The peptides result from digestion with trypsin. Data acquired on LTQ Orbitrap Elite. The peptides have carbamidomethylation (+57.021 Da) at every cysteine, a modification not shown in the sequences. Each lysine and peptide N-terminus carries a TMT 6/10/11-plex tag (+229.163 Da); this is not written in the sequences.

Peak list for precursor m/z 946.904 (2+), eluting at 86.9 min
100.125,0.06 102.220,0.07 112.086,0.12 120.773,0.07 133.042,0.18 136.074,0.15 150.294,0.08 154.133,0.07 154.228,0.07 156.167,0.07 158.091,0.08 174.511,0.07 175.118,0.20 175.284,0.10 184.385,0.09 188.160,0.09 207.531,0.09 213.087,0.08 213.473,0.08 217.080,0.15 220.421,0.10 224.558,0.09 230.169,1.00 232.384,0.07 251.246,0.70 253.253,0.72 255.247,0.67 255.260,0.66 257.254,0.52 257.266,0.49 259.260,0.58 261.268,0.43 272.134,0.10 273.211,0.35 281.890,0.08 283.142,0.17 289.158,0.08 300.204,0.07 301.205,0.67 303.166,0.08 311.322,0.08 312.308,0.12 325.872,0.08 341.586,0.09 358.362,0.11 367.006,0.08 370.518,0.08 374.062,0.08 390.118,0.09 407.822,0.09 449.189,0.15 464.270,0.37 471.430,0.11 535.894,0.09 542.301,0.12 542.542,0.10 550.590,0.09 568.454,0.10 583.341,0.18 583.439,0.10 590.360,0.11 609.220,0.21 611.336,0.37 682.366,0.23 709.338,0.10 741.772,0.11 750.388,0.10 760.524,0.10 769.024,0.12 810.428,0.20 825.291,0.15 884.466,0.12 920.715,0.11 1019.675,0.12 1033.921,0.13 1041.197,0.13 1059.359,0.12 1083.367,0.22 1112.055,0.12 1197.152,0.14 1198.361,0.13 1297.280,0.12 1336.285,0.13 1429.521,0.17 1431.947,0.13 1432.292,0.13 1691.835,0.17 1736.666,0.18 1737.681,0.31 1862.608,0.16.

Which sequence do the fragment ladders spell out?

The 2+ precursor ion, m/z 946.904, has neutral mass 1891.793 Da.

y ladder, read from the C-terminal end, beginning with water plus a proton (19.018):
y1 175.118: +156.100 = R
y2 289.158: +114.040 = N
y3 449.189: +160.031 = C(+57.02)
y4 609.220: +160.031 = C(+57.02)
y6 825.291: +216.071 = possibly D + T, or E + S (order not shown)
y8 1083.367: +258.076 = possibly E + E
y ion 1429.521: +346.154 = a gap (residues unknown)
Subtract the last y ion from the whole peptide (MH+): 463.28 = possibly A + Y, or F + S, or H + P, after taking off the terminal +229.16 (order not shown)

b ladder, read from the N-terminal end, beginning with a proton (1.007):
b1 301.205: +300.198 = A with the terminal +229.16
b2 464.270: +163.065 = Y
b3 611.336: +147.066 = F
b4 682.366: +71.030 = A
b5 810.428: +128.062 = Q

That gives AYFAQ{258.076}{216.071}CCNR; these steps do not settle the rest.

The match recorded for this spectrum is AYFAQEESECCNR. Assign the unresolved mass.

- EE: calculated 258.085, observed 258.076
- SE: calculated 216.075, observed 216.071
Total: 1891.803 Da calculated, 1891.793 Da from the precursor.

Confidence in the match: 99%
Interpreted peaks: y1 = 175.118, y2 = 289.158, y3 = 449.189, y4 = 609.220, y6 = 825.291, y8 = 1083.367, y11 = 1429.521, b1 = 301.205, b2 = 464.270, b3 = 611.336, b4 = 682.366, b5 = 810.428, y1-NH3 = 158.091, y2-NH3 = 272.134, a1 = 273.211, a3 = 583.341, imm R-NH3 = 112.086, imm C(cam) = 133.042, imm Y = 136.074, intact tag = 230.169